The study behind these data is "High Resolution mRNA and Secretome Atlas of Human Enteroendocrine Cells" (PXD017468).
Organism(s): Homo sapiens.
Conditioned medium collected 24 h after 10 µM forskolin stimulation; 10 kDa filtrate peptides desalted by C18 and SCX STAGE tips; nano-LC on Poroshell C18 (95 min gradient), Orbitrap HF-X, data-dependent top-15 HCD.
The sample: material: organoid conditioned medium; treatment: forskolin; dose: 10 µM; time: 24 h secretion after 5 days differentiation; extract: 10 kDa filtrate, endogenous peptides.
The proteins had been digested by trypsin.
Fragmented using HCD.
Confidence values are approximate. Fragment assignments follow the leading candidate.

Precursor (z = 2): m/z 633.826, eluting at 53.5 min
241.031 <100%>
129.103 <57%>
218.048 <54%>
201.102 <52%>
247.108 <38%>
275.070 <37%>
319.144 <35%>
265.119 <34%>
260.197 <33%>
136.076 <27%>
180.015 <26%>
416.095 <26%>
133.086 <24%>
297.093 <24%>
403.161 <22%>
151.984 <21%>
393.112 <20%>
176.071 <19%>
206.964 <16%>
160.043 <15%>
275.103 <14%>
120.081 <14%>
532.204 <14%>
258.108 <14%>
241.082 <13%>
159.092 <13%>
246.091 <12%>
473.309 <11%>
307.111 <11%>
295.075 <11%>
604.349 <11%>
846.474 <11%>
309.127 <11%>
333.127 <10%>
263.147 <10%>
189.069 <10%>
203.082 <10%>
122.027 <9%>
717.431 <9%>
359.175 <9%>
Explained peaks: 260.197 y2 +KL; 473.309 y4 +NV; 604.349 y5 +M; 717.431 y6 +L; 846.474 y7 +E; 275.103 b2-H2O; 403.161 b3-H2O; 532.204 b4-H2O; 265.119 a2; 359.175 internal LMN; 136.076 immonium Y
Best hit: EYQELMNVKL
Match probability: 0.99
Modified residues: none | Chemical formula: C56H91N13O18S | Calculated monoisotopic mass: 1265.6326 Da | Explained intensity: 21% | Cleavages seen: 5 of 9 | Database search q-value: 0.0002 | Precursor neutral mass: 1265.637 Da | Peptide ends: one end was not made by the enzyme